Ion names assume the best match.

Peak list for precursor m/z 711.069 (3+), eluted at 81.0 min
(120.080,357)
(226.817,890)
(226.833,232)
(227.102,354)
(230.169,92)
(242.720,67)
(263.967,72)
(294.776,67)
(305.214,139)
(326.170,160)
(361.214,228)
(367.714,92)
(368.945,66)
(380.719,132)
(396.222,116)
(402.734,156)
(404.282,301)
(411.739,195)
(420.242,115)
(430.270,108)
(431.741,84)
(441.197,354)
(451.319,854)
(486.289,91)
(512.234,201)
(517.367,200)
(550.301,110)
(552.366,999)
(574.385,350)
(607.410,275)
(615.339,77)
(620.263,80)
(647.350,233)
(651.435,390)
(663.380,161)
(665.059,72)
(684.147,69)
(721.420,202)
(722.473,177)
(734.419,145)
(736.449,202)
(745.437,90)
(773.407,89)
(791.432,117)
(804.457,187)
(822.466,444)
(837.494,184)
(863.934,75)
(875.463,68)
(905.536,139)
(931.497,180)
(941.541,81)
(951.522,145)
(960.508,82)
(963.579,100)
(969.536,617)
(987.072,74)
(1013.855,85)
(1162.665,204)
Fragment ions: y1+ +K(+304.21) (451.319); y2+ +T (552.366); y3+ +V (651.435); y4+ +A (722.473); y5+ +D (837.494); y8+ +PEV (1162.665); b1+ +(+304.21)-V (404.282); b2+ +L (517.367); b3+ +G (574.385); b4+ +M(+15.99) (721.420); b5+ +T (822.466); b6+ +F (969.536); b5-H2O+ (804.457); b6-CH4SO+ (905.536); b6-H2O+ (951.522); a6+ (941.541); internal PE (227.102); internal PEV (326.170); internal PEVD (441.197); internal PEVDA (512.234); imm. F (120.080); cleaved tag (305.214)
Proposed sequence: (+304.21)-VLGM(+15.99)TFPEVDAVTK(+304.21) (very high)
Chemical formula: C84[13C]14H161N17[15N]4O28S; Backbone bonds with an ion: 11 of 13; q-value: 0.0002; Source protein: DNA polymerase III subunit alpha (dnaE, Q6MLD4); Order not shown by the fragments: P7-V9

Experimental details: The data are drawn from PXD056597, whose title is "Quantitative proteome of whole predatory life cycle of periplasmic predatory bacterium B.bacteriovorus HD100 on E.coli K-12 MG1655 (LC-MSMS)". Sample organism: Bdellovibrio bacteriovorus HD100. Sample details: strain: HD100 and K-12 MG1655; material: cell pellet; genotype: wild type; medium: Ca/HEPES buffer. For digestion, trypsin was used. MS used: Orbitrap Fusion Lumos.